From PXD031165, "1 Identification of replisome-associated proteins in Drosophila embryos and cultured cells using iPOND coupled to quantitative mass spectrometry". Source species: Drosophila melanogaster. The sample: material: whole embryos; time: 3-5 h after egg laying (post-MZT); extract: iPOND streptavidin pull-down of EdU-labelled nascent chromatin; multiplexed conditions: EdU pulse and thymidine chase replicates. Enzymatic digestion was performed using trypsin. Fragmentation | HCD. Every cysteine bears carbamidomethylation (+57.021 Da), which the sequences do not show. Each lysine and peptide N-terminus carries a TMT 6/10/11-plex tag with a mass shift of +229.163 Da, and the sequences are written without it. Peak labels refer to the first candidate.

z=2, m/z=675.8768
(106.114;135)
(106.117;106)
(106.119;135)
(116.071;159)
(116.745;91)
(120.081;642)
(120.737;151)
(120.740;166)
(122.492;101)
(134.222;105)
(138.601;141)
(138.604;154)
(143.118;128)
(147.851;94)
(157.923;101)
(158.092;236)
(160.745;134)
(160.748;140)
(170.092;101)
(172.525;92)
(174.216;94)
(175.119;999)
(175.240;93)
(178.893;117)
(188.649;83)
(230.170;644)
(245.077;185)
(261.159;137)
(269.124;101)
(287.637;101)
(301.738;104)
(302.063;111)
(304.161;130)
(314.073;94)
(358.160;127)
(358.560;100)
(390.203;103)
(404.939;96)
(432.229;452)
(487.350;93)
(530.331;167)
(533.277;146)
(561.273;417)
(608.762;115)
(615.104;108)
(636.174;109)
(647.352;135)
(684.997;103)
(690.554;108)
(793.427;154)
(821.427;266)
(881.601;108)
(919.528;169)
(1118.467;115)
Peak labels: y1 +R = 175.119; y2 +E = 304.161; y4 +LI = 530.331; y7 +ELF = 919.528; b2 +SD = 432.229; b3 +E = 561.273; b5 +LF = 821.427; y1-17 = 158.092; a3 = 533.277; a5 = 793.427; int(DEL) = 358.160; int(ELF) = 390.203; F immonium = 120.081; intact tag = 230.170
Possible sequences:
1) SDELFLIER [confident, 99%]
Modifications: only the fixed ones
Chemical formula: C58[13C]4H100N13[15N]O19
Cleavages seen: 5 of 8
Protein: Autophagy-related 18a, isoform E (Atg18a, M9PER1)
Precursor neutral mass: 1349.739 Da